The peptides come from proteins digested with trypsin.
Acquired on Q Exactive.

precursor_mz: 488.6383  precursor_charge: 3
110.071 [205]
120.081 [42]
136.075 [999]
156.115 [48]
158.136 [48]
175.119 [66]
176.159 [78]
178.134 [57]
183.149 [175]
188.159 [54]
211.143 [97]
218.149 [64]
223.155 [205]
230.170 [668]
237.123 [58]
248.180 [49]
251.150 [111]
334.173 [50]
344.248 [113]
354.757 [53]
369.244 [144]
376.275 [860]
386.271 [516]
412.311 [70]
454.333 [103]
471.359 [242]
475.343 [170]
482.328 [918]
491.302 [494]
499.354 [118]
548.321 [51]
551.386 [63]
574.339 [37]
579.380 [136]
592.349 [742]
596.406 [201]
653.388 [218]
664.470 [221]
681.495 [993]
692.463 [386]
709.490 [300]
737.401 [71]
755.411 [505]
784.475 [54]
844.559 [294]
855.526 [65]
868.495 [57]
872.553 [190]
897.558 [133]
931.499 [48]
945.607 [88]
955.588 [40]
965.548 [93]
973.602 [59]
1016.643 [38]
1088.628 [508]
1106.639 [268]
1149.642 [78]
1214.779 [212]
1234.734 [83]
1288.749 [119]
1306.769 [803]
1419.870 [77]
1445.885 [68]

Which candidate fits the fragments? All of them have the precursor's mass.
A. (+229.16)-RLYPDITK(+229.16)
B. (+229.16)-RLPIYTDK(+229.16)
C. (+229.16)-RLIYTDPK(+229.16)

Answer B: (+229.16)-RLPIYTDK(+229.16).

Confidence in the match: high, 99%
Fragment matches: Imm-Y = 136.075, a4 = 681.495, b2-NH3 = 482.328, y1 = 376.275, y3 = 592.349, intact tag = 230.170, b1 = 386.271, b7 = 1088.628, y4 = 755.411, y2 = 491.302, b4-NH3 = 692.463, b4 = 709.490, a5 = 844.559, a2 = 471.359, b3 = 596.406, b5 = 872.553, int. LP-CO = 183.149, b3-NH3 = 579.380, b2 = 499.354, int. LP = 211.143, y6 = 965.548, a6 = 945.607, y4-H2O = 737.401, b5-NH3 = 855.526, b6 = 973.602, y5 = 868.495, b6-H2O = 955.588, y3-H2O = 574.339